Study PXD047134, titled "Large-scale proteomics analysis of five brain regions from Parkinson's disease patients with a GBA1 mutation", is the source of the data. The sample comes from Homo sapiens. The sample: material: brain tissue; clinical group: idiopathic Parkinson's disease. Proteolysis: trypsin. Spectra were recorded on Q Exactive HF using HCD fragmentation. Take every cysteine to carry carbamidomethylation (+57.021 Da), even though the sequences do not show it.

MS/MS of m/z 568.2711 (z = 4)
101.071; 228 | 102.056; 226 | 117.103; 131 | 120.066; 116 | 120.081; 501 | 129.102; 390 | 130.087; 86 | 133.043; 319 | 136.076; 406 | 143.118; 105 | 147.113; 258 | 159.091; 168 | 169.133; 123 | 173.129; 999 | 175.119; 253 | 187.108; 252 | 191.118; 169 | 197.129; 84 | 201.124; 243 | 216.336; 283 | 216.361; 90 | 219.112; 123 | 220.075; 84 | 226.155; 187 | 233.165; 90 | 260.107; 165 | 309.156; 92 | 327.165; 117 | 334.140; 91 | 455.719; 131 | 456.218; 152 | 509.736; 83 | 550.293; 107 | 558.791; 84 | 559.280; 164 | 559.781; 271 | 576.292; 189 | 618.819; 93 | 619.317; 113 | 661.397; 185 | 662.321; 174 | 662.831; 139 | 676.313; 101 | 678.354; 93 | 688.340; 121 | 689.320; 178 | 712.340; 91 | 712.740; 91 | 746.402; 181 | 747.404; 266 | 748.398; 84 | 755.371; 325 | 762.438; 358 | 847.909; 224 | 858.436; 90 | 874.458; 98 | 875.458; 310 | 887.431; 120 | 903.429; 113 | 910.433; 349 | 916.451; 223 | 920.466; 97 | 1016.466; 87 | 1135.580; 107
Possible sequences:
1) SICSQGQWSTPKPHCQVNR | 99%
Calculated mass: 2269.0481 Da | Precursor error: +3.2 ppm | Backbone bonds with an ion: 8 of 18 | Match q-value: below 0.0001 | Neutral mass: 2269.055 Da | Residues the ladder does not order: S1-I2, C3-Q5, G6-Q7, W8-S9, P11-K12, P13-H14, C15-N18
Peak annotations:
Imm-Q	101.071
Imm-C(cam)	133.043
Imm-W	159.091
a(2)+	173.129
y(1)+	175.119
b(2)+	201.124
y(7)++	455.719
y(7)++ 13C	456.218
y(9)-NH3++	559.781
y(10)++	618.819
y(10)++ 13C	619.317
y(5)+	676.313
y(12)++	755.371
y(14)++	847.909
y(15)-NH3++	903.429
y(7)+	910.433
y(9)+	1135.580